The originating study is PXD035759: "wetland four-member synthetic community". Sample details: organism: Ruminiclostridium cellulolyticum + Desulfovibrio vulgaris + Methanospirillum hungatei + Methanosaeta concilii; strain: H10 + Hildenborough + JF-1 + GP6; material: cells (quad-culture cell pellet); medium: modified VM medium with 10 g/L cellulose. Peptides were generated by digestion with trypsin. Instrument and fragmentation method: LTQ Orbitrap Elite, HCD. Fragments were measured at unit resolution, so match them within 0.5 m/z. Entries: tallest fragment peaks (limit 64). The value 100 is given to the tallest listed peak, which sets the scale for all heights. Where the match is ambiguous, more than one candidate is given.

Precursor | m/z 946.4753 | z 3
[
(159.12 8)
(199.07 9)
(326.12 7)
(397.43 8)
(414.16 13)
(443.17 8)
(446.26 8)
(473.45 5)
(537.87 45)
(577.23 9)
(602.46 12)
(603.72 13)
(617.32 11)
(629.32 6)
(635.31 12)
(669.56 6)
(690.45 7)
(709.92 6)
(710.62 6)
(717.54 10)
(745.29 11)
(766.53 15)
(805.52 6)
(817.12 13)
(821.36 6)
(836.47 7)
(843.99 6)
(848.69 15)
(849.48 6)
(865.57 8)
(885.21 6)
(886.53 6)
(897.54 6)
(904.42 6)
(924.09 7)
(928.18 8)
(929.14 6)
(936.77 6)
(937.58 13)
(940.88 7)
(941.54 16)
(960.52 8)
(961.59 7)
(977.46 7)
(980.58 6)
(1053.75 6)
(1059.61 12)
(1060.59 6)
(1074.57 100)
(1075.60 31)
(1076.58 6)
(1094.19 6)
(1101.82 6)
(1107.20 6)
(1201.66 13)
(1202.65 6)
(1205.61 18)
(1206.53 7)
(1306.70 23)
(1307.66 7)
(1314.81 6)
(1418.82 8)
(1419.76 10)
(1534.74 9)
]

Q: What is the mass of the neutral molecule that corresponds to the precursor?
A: It is 2836.404 Da, since (m/z − 1.00728) × 3 gives that value.

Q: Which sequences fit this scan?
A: YKELTPDLVIMDITMPEMDGVTAVR
ID confidence: 99%

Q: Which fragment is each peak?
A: y4 = 446.26 | y10++ = 537.87 | y6 = 602.46 | b5-H2O = 617.32 | b5 = 635.31 | b12++ = 709.92 | y13++ = 710.62 | y7 = 717.54 | b13++ = 766.53 | b14++ = 817.12 | y9 = 977.46 | y19++ = 1053.75 | b9 = 1059.61 | b9 isotope = 1060.59 | y10 = 1074.57 | y10 isotope = 1075.60 | y11 = 1205.61 | y11 isotope = 1206.53 | y12 = 1306.70 | y12 isotope = 1307.66 | b12 = 1418.82 | y13 = 1419.76 | y14 = 1534.74

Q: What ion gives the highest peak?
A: The peak at m/z 1074.57 is assigned to y10, which represents the last 10 residues (PEMDGVTAVR), charge 1+.

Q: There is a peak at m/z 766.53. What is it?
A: The signal at m/z 766.53 is annotated b13++: the first 13 residues (YKELTPDLVIMDI), charge 2+.

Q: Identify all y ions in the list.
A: y4, y6, y7, y9, y10, y11, y12, y13, y14 and y19.